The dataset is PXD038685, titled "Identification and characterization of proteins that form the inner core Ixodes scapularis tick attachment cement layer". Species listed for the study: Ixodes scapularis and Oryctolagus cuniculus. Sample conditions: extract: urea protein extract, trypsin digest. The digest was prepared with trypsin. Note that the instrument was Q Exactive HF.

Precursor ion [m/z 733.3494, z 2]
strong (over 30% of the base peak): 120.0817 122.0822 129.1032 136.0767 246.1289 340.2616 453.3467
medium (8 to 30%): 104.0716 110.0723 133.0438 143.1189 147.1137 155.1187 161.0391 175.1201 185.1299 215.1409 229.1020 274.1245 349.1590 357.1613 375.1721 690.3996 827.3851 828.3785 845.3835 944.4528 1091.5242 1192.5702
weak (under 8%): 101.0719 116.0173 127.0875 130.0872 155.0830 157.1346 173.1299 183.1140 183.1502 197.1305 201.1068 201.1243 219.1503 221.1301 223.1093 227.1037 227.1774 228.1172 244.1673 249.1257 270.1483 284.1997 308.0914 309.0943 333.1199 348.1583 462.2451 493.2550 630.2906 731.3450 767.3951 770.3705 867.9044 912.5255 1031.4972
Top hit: C[+57.0215]ITFVNTYYER (prob. 99%)
Formula: C66H96N16O20S
Monoisotopic mass: 1464.6708 Da
Mass error: +9.2 ppm
Bond coverage: 7 of 10
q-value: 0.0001
Measured neutral mass: 1464.684 Da
Ion assignments: 120.08: imm. F, 133.04: a1, 136.08: imm. Y, 175.12: y1, 246.13: a2, 274.12: b2, 357.16: b3-H2O, 375.17: b3, 630.29: y4, 731.35: y5, 845.38: y6, 944.45: y7, 1091.52: y8, 1192.57: y9